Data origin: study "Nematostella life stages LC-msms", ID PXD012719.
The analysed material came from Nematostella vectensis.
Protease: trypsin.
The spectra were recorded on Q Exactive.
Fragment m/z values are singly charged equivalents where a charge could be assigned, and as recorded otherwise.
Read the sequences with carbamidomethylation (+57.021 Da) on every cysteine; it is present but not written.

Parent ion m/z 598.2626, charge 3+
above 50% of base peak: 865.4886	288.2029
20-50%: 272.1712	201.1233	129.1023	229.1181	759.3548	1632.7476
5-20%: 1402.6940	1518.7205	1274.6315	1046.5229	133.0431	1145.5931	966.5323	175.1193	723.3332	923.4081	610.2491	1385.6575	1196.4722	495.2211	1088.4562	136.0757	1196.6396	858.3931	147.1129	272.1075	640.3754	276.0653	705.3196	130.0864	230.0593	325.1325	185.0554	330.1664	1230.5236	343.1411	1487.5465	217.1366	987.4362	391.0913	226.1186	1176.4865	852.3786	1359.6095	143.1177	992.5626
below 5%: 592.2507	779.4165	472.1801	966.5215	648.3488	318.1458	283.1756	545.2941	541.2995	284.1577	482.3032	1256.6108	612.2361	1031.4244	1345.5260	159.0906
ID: CDDQEVTQREEDIR (confident)
Elemental formula: C69H113N23O31S | Monoisotopic mass: 1791.7694 Da | Matched intensity: 29% | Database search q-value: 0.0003 | Protein: Nicotinamide N-methyltransferase (NEMVEDRAFT_v1g209258, A7SAG4) | Position in protein: 120-133 | Neutral mass: 1791.766 Da
Ions assigned: a1 at 133.0431, y1 at 175.1193, b2 at 276.0653, y2 at 288.2029, internal EVT at 330.1664, b3 at 391.0913, y8 at 1046.5229, y9 at 1145.5931, y10 at 1274.6315, y11-17 at 1385.6575, y11 at 1402.6940, y13 at 1632.7476